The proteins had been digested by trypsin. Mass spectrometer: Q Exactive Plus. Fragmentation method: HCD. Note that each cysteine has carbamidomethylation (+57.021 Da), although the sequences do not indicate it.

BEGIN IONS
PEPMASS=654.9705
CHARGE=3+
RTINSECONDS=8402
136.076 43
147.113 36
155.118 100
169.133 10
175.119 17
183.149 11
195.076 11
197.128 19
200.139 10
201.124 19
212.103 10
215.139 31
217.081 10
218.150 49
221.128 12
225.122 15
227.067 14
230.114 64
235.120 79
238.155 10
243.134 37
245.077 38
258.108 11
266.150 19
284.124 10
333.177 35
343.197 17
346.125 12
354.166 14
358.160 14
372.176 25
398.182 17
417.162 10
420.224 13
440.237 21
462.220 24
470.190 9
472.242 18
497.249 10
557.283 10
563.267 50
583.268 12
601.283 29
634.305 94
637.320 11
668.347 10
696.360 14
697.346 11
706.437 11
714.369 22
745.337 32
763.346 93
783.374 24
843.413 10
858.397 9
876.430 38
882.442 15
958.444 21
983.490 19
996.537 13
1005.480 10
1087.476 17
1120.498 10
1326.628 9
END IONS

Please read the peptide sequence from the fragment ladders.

The uncharged mass of the precursor at m/z 654.9705 (3+) is 1961.890 Da.

Stepping through the y ions from the C-terminus, beginning from water plus a proton (19.018):
y1 147.113: +128.095 = K
y2 218.150: +71.037 = A
y3 333.177: +115.027 = D
y4 462.220: +129.043 = E
y5 563.267: +101.047 = T
y6 634.305: +71.038 = A
y7 763.346: +129.041 = tentatively E
y8 876.430: +113.084 = L/I
y9 1005.480: +129.050 = E
y10 1120.498: +115.018 = D
Gap from the last y ion to MH+: 842.40 = a stretch of undetermined residues

Series: b; read from: N-terminus; start: a proton (1.007):
b2 230.114: +229.107 = a gap that may be Q + T (this step gives no order)
b3 343.197: +113.083 = L/I
b4 472.242: +129.045 = E
b5 601.283: +129.041 = E
b6 714.369: +113.086 = L/I
b7 843.413: +129.044 = E
b8 958.444: +115.031 = D
b9 1087.476: +129.032 = E

That gives <gap 229.107>LEELEDEL<gap 129.041>ATEDAK; these steps do not settle the rest. L = Leu or Ile.

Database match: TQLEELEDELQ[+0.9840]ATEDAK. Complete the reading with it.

TQ weighs 229.106, for the gap of 229.107.
Q[+0.9840] weighs 129.043, for the gap of 129.041.
Peptide mass: 1961.895 Da (calculated).

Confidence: confident, 99%
Assignments:
147.113	y1
200.139	y2-H2O
201.124	y2-NH3
212.103	b2-H2O
215.139	internal-LE-CO
217.081	internal-ED-CO
218.150	y2
225.122	internal-LE-H2O
227.067	internal-ED-H2O
230.114	b2
243.134	internal-LE
245.077	internal-ED
333.177	y3
343.197	b3
346.125	internal-TED
354.166	internal-LEE-H2O
358.160	internal-LED
372.176	internal-LEE
417.162	internal-ATED
462.220	y4
472.242	b4
563.267	y5
583.268	b5-H2O
601.283	b5
634.305	y6
696.360	b6-H2O
697.346	b6-NH3
714.369	b6
745.337	y7-H2O
763.346	y7
843.413	b7
858.397	y15-H2O++
876.430	y8
958.444	b8
1005.480	y9
1087.476	b9
1120.498	y10